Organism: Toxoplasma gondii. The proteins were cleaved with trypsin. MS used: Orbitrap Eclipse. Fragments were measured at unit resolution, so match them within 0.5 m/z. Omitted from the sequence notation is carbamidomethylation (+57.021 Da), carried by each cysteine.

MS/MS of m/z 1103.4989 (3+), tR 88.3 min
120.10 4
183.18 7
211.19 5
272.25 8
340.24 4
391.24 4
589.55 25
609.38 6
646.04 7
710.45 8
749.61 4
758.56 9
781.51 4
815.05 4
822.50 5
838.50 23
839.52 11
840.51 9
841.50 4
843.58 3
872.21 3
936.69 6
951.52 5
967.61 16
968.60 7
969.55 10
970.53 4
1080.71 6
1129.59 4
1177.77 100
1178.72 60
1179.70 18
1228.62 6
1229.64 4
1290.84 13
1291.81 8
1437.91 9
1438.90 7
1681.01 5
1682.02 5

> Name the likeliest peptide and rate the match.
EHPDM[Oxidation]TIECVDDGLGGEFLPLEGATSSYPR (99%)

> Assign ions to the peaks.
272.25 is y2 +PR; 609.38 is y5 +SSY; 710.45 is y6 +T; 781.51 is y7 +A; 838.50 is y8 +G; 967.61 is y9 +E; 1080.71 is y10 +L; 1177.77 is y11 +P; 589.55 is y11++; 1290.84 is y12 +L; 646.04 is y12++; 1437.91 is y13 +F; 1681.01 is y16 +GGE; 969.55 is b8; 1129.59 is b9 +C; 1228.62 is b10 +V; 758.56 is b13++ +DDG; 815.05 is b14++ +L; 843.58 is b15++ +G; 872.21 is b16++ +G; 936.69 is b17++ +E; 822.50 is b7-H2O; 951.52 is b8-H2O; 120.10 is F immonium; 839.52 is y8 isotope; 968.60 is y9 isotope; 970.53 is b8 isotope; 1178.72 is y11 isotope; 1229.64 is b10 isotope; 1438.90 is y13 isotope; 1682.02 is y16 isotope